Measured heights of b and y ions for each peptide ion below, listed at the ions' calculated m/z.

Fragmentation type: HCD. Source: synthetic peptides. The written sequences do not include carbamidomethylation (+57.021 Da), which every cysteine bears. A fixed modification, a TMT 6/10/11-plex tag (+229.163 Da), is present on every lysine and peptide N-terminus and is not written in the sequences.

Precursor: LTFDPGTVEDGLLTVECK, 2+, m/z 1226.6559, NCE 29
343.2543(10) <b1>
376.2757(10) <y1>
444.3019(7) <b2>
536.3064(10) <y2>
591.3704(7) <b3>
665.3490(10) <y3>
706.3973(100) <b4>
764.4174(5) <y4>
865.4651(10) <y5>
961.5192(2) <b7>
978.5491(7) <y6>
1060.5876(5) <b8>
1148.6547(22) <y8>
1189.6302(2) <b9>
1263.6816(5) <y9>
1304.6571(15) <b10>
1392.7242(5) <y10>
1474.7627(2) <b12>
1491.7926(2) <y11>
1587.8468(2) <b13>
1746.9146(37) <y14>

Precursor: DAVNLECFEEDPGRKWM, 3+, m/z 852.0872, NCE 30
345.1971(4) <b1>
416.2343(2) <b2>
502.2891(100) <y6++>
515.3027(3) <b3>
559.8026(2) <y7++>
624.3239(2) <y8++>
629.3456(3) <b4>
693.3955(1) <y3>
742.4297(2) <b5>
842.3947(1) <y11++>
871.4723(4) <b6>
1003.5709(4) <y6>
1031.5029(1) <b7>
1105.5322(1) <y16++>
1551.6835(11) <b11>

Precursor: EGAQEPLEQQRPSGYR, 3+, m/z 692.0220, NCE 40
175.1190(52) <y1>
290.1479(3) <y5++>
338.1823(3) <y2>
359.2128(22) <b1>
368.1985(3) <y6++>
395.2037(8) <y3>
416.2343(20) <b2>
432.2278(4) <y7++>
482.2358(7) <y4>
487.2714(61) <b3>
496.2570(20) <y8++>
560.7783(3) <y9++>
579.2885(72) <y5>
615.3300(73) <b4>
617.3204(3) <y10++>
665.8467(50) <y11++>
730.3680(4) <y12++>
735.3896(8) <y6>
744.3726(100) <b5>
748.3887(5) <b11++>
794.3973(3) <y13++>
829.9159(3) <y14++>
841.4253(7) <b6>
858.4266(19) <y15++>
863.4482(2) <y7>
868.9419(4) <b14++>
950.4736(10) <b15++>
954.5094(8) <b7>
991.5068(3) <y8>
1083.5520(8) <b8>
1120.5494(2) <y9>
1211.6106(2) <b9>
1330.6863(5) <y11>

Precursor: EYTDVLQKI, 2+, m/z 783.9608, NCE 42
359.2128(51) <b1>
489.3598(25) <y2>
522.2761(20) <b2>
617.4184(22) <y3>
623.3238(9) <b3>
718.4135(3) <b8++>
730.5024(15) <y4>
738.3508(100) <b4>
829.5709(11) <y5>
837.4192(30) <b5>
944.5978(4) <y6>
950.5032(16) <b6>
1045.6455(3) <y7>
1078.5618(10) <b7>
1208.7089(4) <y8>

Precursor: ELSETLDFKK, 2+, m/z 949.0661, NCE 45
359.2128(100) <b1>
376.2757(69) <y1>
472.2969(32) <b2>
559.3289(28) <b3>
688.3715(29) <b4>
733.5336(13) <y2>
761.4319(12) <b9++>
789.4192(16) <b5>
880.6021(26) <y3>
902.5032(7) <b6>
995.6290(7) <y4>
1017.5302(33) <b7>

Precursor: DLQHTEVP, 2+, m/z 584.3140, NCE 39
116.0706(20) <y1>
215.1390(6) <y2>
345.1971(21) <b1>
362.2030(57) <b4++>
412.7268(60) <b5++>
458.2812(19) <b2>
477.2481(37) <b6++>
526.7823(5) <b7++>
586.3398(100) <b3>
723.3987(10) <b4>
824.4464(3) <b5>
953.4890(2) <b6>

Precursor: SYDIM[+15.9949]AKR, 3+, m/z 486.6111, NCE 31
175.1190(14) <y1>
266.6920(2) <y2++>
302.2106(5) <y3++>
317.2022(3) <b1>
432.2704(70) <y5++>
480.2656(6) <b2>
571.3155(1) <y7++>
595.2925(100) <b3>
642.3571(9) <b7++>
708.3766(14) <b4>